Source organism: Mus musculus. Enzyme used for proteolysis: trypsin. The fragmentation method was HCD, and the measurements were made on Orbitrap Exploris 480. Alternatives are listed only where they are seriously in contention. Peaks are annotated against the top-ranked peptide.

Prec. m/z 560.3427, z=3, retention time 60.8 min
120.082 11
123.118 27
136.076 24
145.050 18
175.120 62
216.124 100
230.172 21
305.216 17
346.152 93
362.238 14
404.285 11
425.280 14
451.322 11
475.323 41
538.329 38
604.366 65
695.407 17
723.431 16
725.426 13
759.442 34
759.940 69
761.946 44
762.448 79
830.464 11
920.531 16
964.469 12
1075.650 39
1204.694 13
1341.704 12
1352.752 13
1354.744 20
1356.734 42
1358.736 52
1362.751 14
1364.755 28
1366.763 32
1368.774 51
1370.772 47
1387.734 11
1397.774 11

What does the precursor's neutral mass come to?
Multiplying (m/z − 1.00728) by 3 gives a neutral mass of 1678.006 Da.

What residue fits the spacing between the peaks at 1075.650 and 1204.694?
Observed 129.044, residue mass 129.043, matched to glutamate (E).

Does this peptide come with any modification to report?
Yes, list a TMTpro tag on the N-terminus and a TMTpro tag on K7.

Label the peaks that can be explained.
y1+ 175.12 | whole tag 305.22 | b1+ 362.24 | y4++ 425.28 | b2+ 475.32 | y6++ 538.33 | b3+ 604.37 | b5+ 830.46 | y6+ 1075.65 | y7+ 1204.69

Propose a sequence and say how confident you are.
[TMTpro]-GLEPEEK[TMTpro]LR
Confidence: 0.99
Next best: none

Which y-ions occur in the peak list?
y1, y4, y6 and y7.

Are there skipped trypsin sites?
Yes, 1: after K7.

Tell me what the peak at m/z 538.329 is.
m/z: 538.329 | Ion: y6++ | Description: the last 6 residues (PEEKLR), charge 2+

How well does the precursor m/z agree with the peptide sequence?
The expected m/z is 560.3376, making the error +9.0 ppm.